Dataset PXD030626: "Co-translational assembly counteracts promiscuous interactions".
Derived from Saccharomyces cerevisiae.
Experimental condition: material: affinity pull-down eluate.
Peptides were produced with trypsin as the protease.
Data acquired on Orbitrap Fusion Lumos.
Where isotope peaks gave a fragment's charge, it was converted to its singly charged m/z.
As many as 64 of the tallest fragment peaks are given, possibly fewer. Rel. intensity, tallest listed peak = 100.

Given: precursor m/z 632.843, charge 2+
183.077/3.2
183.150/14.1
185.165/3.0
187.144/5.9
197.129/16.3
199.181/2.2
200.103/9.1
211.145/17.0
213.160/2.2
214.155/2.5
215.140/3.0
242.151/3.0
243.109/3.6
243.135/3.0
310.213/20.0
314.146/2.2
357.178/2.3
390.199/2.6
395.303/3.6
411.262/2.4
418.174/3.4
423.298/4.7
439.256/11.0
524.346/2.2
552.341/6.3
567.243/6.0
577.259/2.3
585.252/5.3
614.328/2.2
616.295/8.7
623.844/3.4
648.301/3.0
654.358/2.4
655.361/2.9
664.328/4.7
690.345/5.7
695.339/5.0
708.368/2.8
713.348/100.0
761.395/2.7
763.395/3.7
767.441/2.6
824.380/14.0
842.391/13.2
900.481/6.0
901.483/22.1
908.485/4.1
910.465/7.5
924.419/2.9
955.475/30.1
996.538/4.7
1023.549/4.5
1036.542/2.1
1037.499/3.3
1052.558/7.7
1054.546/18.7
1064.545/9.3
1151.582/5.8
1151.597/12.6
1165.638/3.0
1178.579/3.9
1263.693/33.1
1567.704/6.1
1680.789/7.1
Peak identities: y3 (390.20); y5 (616.30); y6 (713.35); y6++ (357.18); y7 (842.39); y8 (955.48); y9 (1054.55); y10 (1151.60); b2 (211.15); b3 (310.21); b4 (423.30); b5 (552.34); y6-H2O (695.34); y7-H2O (824.38); y9-H2O (1036.54); a2 (183.15); a4 (395.30); a5 (524.35); prec-H2O++ (623.84); int(VL-CO) (185.17); int(PV) (197.13); int(VL) (213.16); int(LE-CO) (215.14); int(LE) (243.14); int(PVLE) (439.26); int(PPEQD) (567.24)
Candidate peptides:
- LPVLEPPEQDK, probability 99%
Modifications: none | Molecular formula: C57H93N13O19 | Explained intensity: 61% | Bond coverage: 7 of 10 | Protein match: Protein GCN20 (GCN20, P43535) | Protein positions: 505-515 | Measured neutral mass: 1263.671 Da